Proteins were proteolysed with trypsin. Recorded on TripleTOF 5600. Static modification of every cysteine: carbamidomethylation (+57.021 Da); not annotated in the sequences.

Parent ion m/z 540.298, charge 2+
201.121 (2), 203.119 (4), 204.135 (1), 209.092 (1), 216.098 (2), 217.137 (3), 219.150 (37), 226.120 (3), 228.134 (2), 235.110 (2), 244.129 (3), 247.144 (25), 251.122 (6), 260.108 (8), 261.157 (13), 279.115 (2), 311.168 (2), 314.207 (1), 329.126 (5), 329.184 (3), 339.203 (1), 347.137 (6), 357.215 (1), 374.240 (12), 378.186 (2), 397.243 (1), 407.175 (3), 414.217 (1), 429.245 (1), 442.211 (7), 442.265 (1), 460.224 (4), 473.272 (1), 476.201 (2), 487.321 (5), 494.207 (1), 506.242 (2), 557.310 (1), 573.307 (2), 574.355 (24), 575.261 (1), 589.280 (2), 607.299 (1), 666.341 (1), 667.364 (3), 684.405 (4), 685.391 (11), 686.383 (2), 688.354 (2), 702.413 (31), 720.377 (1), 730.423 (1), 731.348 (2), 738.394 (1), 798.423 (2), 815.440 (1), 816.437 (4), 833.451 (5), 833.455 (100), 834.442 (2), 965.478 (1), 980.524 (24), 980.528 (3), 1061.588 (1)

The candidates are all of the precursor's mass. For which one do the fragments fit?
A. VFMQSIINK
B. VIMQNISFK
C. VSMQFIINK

Best fit: A
Ion types: b and y; matched: 10 for A, 1 for B and 4 for C.

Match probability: 0.99
Labelled peaks:
- 216.098: internal QS
- 219.150: a2
- 228.134: internal IN
- 244.129: y2-NH3
- 247.144: b2
- 251.122: internal FM-CO
- 260.108: internal MQ
- 261.157: y2
- 279.115: internal FM
- 314.207: internal SII
- 329.126: internal MQS-H2O
- 329.184: internal QSI
- 347.137: internal MQS
- 357.215: y3-NH3
- 374.240: y3
- 378.186: b3
- 407.175: internal FMQ
- 442.265: internal QSII
- 460.224: internal MQSI
- 487.321: y4
- 494.207: internal FMQS
- 506.242: b4
- 574.355: y5
- 575.261: b5-H2O
- 684.405: y6-H2O
- 685.391: y6-NH3
- 688.354: b6-H2O
- 702.413: y6
- 815.440: y7-H2O
- 816.437: y7-NH3
- 833.455: y7
- 980.524: y8